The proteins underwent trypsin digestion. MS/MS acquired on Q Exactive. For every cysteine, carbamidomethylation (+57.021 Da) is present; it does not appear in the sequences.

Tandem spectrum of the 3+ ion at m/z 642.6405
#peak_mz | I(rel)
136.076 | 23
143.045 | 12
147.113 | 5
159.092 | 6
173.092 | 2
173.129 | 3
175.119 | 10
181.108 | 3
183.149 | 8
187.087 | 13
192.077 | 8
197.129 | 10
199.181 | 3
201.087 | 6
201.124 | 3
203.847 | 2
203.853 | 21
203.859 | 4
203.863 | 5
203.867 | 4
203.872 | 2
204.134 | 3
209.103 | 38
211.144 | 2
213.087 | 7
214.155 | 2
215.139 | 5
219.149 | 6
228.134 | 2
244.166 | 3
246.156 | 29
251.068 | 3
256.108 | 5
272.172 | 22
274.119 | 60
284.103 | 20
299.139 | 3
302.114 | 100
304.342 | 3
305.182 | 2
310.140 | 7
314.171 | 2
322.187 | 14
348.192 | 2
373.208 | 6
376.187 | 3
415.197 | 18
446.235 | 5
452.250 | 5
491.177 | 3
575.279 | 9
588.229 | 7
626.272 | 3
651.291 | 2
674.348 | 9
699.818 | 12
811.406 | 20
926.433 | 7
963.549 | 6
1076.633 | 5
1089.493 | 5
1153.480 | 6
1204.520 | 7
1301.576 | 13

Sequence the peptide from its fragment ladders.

Neutral mass 1924.900 Da (precursor m/z 642.6405, 3+).

Series: y; read from: C-terminus; start: water plus a proton (19.018):
y1 175.119: +156.101 = R
y2 246.156: +71.037 = A
y4 446.235: +200.079 = possibly A + E
y5 575.279: +129.044 = E
y6 674.348: +99.069 = V
y7 811.406: +137.058 = H
y8 926.433: +115.027 = D
y9 1089.493: +163.060 = Y
y10 1204.520: +115.027 = D
y11 1301.576: +97.056 = P
Subtracting the last y ion from MH+: 624.33 = unidentified residues

Stepping through the b ions from the N-terminus, beginning from a proton (1.007):
b2 302.114: +301.107 = possibly D + W
b3 415.197: +113.083 = L/I

Given the precursor mass, the b ion at 415.197 and the y ion at 1301.576 break bonds that are 210.14 apart: possibly L/I + P

These steps get as far as <301.107>L<210.14>PDYDHVE<200.079>AR, leaving the gaps open. Read L as L or I.

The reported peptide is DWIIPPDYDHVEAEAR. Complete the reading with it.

- DW: calculated 301.106, observed 301.107
- IP: calculated 210.137, observed 210.14
- AE: calculated 200.080, observed 200.079
The peptide's calculated mass is 1924.896 Da.

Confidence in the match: firm, 99%
Peak assignments:
b2+: 302.114
a2+: 274.119
y2+: 246.156
imm. Y: 136.076
y7+: 811.406
b2-H2O+: 284.103
b3+: 415.197
y11+: 1301.576
y12++: 699.818
y1+: 175.119
y6+: 674.348
y5+: 575.279
internal IP-CO: 183.149
internal PD: 213.087
y10+: 1204.520
internal PPDYD: 588.229
internal PPD: 310.140
y8+: 926.433
imm. W: 159.092
internal EA: 201.087
y9+: 1089.493
y4+: 446.235
internal PDYD: 491.177
internal IP: 211.144
y11++: 651.291
internal EA-CO: 173.092